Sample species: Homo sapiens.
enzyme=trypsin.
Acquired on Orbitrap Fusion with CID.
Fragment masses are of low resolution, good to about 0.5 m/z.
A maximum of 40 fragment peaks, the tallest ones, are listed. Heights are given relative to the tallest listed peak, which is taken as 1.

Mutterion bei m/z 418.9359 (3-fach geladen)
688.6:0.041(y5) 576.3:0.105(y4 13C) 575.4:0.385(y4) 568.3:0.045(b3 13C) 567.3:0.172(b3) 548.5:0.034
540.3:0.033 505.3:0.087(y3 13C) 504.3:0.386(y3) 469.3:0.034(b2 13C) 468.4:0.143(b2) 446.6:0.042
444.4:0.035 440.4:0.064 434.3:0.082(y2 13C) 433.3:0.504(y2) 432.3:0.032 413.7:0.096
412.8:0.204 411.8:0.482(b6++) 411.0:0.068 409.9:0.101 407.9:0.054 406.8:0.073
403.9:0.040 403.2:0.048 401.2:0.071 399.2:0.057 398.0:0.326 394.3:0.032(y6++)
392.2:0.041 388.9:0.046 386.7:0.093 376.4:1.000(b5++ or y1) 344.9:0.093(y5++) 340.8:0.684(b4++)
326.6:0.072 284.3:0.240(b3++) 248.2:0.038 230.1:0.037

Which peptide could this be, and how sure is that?
[TMT6plex]-THVLAAGK[TMT6plex], 0.99

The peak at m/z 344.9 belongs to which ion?
At m/z 344.9 the ion is y5++, which denotes the last 5 residues (LAAGK), charge 2+.